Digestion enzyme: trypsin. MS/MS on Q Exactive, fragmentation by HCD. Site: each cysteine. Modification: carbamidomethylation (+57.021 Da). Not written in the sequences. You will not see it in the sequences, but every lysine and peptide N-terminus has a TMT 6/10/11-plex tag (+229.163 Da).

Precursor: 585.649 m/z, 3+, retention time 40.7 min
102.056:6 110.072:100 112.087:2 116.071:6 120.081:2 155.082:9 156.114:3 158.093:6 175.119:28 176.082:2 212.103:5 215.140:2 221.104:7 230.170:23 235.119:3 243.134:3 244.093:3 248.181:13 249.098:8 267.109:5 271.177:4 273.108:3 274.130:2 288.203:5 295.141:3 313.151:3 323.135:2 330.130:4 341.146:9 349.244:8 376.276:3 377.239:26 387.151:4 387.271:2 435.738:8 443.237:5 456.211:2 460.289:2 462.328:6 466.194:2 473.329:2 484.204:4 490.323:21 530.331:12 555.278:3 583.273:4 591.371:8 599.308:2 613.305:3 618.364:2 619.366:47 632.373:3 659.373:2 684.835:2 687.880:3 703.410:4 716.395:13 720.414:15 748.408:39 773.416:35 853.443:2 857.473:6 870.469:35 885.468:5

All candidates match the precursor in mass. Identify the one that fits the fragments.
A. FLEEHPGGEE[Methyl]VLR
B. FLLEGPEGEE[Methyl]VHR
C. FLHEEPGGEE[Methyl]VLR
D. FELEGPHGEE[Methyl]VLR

A, which is FLEEHPGGEE[Methyl]VLR. Number of matched b and y ions: 17 for A, 3 for B, 15 for C and 12 for D.

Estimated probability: 90%
Fragment assignments: 175.119 is y1, 288.203 is y2, 387.271 is y3, 530.331 is y4, 659.373 is y5, 716.395 is y6, 773.416 is y7, 870.469 is y8, 435.738 is y8^2+, 377.239 is b1, 490.323 is b2, 619.366 is b3, 748.408 is b4, 885.468 is b5, 443.237 is b5^2+, 613.305 is b9^2+, 684.835 is b10^2+, 158.093 is y1-17, 271.177 is y2-17, 853.443 is y8-17, 349.244 is a1, 462.328 is a2, 591.371 is a3, 720.414 is a4, 857.473 is a5, 155.082 is internal-PG, 212.103 is internal-PGG, 215.140 is internal-LE-28, 235.119 is internal-HP, 243.134 is internal-LE, 244.093 is internal-GGE, 249.098 is internal-EH-18, 267.109 is internal-EH, 273.108 is internal-EE[Methyl], 330.130 is internal-GEE[Methyl], 341.146 is internal-PGGE, 387.151 is internal-GGEE[Methyl], 484.204 is internal-PGGEE[Methyl], 583.273 is internal-PGGEE[Methyl]V, 102.056 is E immonium, 110.072 is H immonium, 112.087 is R-17 immonium, 120.081 is F immonium, 230.170 is tag ion